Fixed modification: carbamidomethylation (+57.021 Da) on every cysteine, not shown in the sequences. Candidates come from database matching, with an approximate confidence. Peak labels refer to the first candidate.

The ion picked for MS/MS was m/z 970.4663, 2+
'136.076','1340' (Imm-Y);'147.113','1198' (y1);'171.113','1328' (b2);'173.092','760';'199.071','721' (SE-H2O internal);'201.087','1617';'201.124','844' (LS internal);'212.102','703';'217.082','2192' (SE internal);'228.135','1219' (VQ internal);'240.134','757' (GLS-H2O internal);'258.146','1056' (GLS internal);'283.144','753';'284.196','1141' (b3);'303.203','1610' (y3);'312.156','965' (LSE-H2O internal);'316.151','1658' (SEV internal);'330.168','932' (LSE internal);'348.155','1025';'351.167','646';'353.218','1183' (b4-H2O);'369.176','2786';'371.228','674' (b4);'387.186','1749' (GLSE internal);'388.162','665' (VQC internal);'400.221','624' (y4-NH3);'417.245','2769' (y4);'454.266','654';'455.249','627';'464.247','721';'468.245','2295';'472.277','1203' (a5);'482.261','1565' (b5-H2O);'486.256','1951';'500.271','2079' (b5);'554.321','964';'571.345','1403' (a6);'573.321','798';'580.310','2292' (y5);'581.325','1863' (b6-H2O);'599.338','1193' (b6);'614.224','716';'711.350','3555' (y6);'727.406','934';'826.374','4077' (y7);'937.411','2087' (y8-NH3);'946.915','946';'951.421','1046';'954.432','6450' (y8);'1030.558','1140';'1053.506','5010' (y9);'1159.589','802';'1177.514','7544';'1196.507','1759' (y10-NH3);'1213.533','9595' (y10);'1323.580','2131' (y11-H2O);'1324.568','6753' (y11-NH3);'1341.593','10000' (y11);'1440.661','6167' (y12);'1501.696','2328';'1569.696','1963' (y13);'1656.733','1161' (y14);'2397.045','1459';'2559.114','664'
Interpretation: LGLSEVQCVQDMYNGVK
Reliability: near certain, 99%
Monoisotopic mass: 1938.9179 Da; Share of listed intensity explained: 74%; Cleavages seen: 14 of 16; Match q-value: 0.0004; Observed mass: 1938.918 Da; Order not shown by the fragments: L1-G2, G15-V16

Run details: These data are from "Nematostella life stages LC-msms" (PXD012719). The sample originates from Nematostella vectensis. Protein digestion was performed with trypsin. Mass spectrometer used: Q Exactive. These are deconvoluted peaks, so an ion of higher charge, the precursor included, can appear at its 1+ m/z.